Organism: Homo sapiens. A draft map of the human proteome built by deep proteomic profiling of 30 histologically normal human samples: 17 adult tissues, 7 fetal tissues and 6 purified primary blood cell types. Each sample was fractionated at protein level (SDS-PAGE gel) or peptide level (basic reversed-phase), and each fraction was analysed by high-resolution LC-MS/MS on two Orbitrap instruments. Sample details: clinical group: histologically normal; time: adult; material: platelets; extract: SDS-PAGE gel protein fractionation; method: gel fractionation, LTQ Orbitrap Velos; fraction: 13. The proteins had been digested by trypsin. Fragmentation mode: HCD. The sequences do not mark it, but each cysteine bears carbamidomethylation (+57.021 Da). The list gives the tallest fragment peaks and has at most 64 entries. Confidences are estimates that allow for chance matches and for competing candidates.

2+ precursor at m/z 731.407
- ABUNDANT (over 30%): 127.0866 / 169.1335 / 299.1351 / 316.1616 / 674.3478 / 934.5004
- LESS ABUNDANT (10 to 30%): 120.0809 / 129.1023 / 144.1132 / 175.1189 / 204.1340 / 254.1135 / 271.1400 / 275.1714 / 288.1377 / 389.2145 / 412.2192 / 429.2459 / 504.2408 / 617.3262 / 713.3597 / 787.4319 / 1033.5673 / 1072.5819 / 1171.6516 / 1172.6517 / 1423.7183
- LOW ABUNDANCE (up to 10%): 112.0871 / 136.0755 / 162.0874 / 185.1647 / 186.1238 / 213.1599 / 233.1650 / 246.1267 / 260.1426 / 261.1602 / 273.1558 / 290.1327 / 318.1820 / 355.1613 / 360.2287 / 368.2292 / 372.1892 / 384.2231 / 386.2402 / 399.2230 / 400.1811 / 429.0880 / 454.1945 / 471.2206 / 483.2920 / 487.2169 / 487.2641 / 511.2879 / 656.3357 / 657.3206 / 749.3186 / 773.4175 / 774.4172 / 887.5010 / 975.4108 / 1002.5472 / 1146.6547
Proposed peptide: [Carbamyl]-SGKLVFLGLDNAGK (prob. 98%)
Modifications: carbamylation on the N-terminus
Elemental formula: C65H108N18O20
Monoisotopic mass: 1460.7987 Da
Share of listed intensity explained: 56%
From protein: Small COPII coat GTPase SAR1A (SAR1A, Q9NR31)
Protein positions: 25-38
Protein's organism: Homo sapiens
Fragment ions:
120.0809  imm F
129.1023  y1-H2O
185.1647  int. LV-CO
186.1238  y2-H2O
204.1340  y2
213.1599  int. LV
233.1650  int. FL-CO
261.1602  int. FL
275.1714  y3
299.1351  b3-NH3
316.1616  b3
318.1820  int. FLG
360.2287  int. LVF
372.1892  y4-NH3
389.2145  y4
399.2230  int. LGLD
400.1811  int. GLDN
412.2192  b4-NH3
429.2459  b4
487.2169  y5-NH3
504.2408  y5
511.2879  b5-NH3
617.3262  y6
656.3357  y7-H2O
657.3206  y7-NH3
674.3478  y7
787.4319  y8
934.5004  y9
1033.5673  y10
1146.6547  y11